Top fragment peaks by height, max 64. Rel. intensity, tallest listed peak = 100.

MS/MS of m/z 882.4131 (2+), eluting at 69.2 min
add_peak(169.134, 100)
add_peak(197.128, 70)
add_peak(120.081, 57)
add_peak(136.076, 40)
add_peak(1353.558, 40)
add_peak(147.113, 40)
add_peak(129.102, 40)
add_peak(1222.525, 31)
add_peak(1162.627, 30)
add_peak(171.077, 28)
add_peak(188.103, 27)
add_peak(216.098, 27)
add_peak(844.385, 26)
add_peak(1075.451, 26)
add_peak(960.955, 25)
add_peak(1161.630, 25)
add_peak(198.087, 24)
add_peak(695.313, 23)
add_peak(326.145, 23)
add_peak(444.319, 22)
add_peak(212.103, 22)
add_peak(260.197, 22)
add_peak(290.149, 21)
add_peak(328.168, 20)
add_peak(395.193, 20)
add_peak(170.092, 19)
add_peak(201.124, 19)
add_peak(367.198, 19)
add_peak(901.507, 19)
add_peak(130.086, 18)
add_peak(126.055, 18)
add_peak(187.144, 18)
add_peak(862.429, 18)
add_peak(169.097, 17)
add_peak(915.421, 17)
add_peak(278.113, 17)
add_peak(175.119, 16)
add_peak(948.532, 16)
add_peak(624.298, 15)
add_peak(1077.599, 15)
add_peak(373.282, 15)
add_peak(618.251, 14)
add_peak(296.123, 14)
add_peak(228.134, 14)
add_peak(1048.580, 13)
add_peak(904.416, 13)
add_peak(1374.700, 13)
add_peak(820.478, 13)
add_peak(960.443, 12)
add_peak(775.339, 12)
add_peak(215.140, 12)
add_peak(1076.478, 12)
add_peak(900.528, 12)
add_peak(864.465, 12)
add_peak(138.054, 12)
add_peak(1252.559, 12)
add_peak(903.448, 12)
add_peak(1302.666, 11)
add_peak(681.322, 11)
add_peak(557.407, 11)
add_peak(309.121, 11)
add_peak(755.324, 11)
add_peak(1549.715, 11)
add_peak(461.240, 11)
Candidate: ITPVMFC(cam)AGYYNEAK (confidence 99%)
Mass error: +3.3 ppm
Matched intensity: 37%
Cleavages seen: 9 of 14
Measured neutral mass: 1762.812 Da
Order taken from the database: I1-T2, P3-V4, G9-Y10, N12-A14
Annotation:
add_peak(169.134, 100) unknown
add_peak(197.128, 70) b2-H2O
add_peak(120.081, 57) immonium F
add_peak(136.076, 40) immonium Y
add_peak(1353.558, 40) y11
add_peak(147.113, 40) y1
add_peak(129.102, 40) y1-H2O
add_peak(1222.525, 31) y10
add_peak(1162.627, 30) unknown
add_peak(171.077, 28) unknown
add_peak(188.103, 27) unknown
add_peak(216.098, 27) unknown
add_peak(844.385, 26) y7
add_peak(1075.451, 26) y9
add_peak(960.955, 25) unknown
add_peak(1161.630, 25) unknown
add_peak(198.087, 24) unknown
add_peak(695.313, 23) unknown
add_peak(326.145, 23) unknown
add_peak(444.319, 22) unknown
add_peak(212.103, 22) unknown
add_peak(260.197, 22) unknown
add_peak(290.149, 21) unknown
add_peak(328.168, 20) PVM internal
add_peak(395.193, 20) unknown
add_peak(170.092, 19) unknown
add_peak(201.124, 19) y2-NH3
add_peak(367.198, 19) unknown
add_peak(901.507, 19) unknown
add_peak(130.086, 18) y1-NH3
add_peak(126.055, 18) unknown
add_peak(187.144, 18) a2
add_peak(862.429, 18) unknown
add_peak(169.097, 17) unknown
add_peak(915.421, 17) y8
add_peak(278.113, 17) unknown
add_peak(175.119, 16) unknown
add_peak(948.532, 16) unknown
add_peak(624.298, 15) y5
add_peak(1077.599, 15) unknown
add_peak(373.282, 15) unknown
add_peak(618.251, 14) unknown
add_peak(296.123, 14) unknown
add_peak(228.134, 14) unknown
add_peak(1048.580, 13) unknown
add_peak(904.416, 13) unknown
add_peak(1374.700, 13) unknown
add_peak(820.478, 13) unknown
add_peak(960.443, 12) unknown
add_peak(775.339, 12) y13++
add_peak(215.140, 12) b2
add_peak(1076.478, 12) unknown
add_peak(900.528, 12) unknown
add_peak(864.465, 12) unknown
add_peak(138.054, 12) unknown
add_peak(1252.559, 12) unknown
add_peak(903.448, 12) unknown
add_peak(1302.666, 11) unknown
add_peak(681.322, 11) unknown
add_peak(557.407, 11) unknown
add_peak(309.121, 11) unknown
add_peak(755.324, 11) unknown
add_peak(1549.715, 11) unknown
add_peak(461.240, 11) y4

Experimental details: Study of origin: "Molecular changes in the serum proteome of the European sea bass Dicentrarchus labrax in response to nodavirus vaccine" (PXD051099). The sample derives from Dicentrarchus labrax. Proteins were subjected to digestion with trypsin. The mass spectrometer was Orbitrap Exploris 480.